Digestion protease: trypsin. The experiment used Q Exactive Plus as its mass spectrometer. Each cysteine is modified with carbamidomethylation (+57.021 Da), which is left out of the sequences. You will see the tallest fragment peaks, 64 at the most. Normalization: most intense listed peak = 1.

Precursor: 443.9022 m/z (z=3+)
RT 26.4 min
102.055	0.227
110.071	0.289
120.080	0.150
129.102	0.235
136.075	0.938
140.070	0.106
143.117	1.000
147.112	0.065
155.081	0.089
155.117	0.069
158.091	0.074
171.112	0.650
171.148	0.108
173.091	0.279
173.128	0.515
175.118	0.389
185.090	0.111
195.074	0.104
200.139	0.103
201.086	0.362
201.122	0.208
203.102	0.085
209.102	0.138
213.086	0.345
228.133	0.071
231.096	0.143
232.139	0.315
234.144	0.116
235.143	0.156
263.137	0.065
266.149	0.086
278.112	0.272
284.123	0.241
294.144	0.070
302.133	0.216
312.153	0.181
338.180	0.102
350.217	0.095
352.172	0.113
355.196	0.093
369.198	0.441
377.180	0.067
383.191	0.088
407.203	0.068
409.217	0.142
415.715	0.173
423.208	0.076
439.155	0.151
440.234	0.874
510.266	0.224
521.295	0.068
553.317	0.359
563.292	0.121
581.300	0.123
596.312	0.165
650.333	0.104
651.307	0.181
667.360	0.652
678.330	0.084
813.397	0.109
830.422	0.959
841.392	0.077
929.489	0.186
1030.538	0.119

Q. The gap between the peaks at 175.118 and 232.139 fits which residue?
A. gap=57.021; residue=glycine (G); residue mass=57.021

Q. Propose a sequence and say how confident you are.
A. VAETVYNIAHGR
Certainty: 99%

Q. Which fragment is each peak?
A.
143.117: a2
830.422: y7
136.075: imm Y
440.234: y4
667.360: y6
171.112: b2
173.128: int. TV-28
369.198: y3
175.118: y1
201.086: int. AE
553.317: y5
213.086: int. ET-18
232.139: y2
110.071: imm H
173.091: int. AE-28
278.112: int. YN
284.123: int. AET-18
102.055: imm E
302.133: int. AET
201.122: int. TV
929.489: y8
415.715: y7(2+)
235.143: int. VY-28
231.096: int. ET
209.102: int. AH
1030.538: y9
352.172: y3-17
813.397: y7-17
650.333: y6-17
200.139: int. NI-28
383.191: b4-18
203.102: int. ET-28
423.208: y4-17
158.091: y1-17
228.133: int. NI
407.203: y7-17(2+)
377.180: int. VYN
263.137: int. VY

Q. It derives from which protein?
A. Demethylmenaquinone methyltransferase (PTTT1_LOCUS46377, A0A8J9T519), residues 212 to 223; number of other genes with the same peptide: 1.

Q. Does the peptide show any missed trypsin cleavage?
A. No site was missed.

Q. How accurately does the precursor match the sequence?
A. That is an error of +0.8 ppm, since the calculated m/z is 443.9018.

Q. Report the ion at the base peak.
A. The peak at m/z 143.117 belongs to a2, i.e. the first 2 residues (VA), charge 1+, minus CO.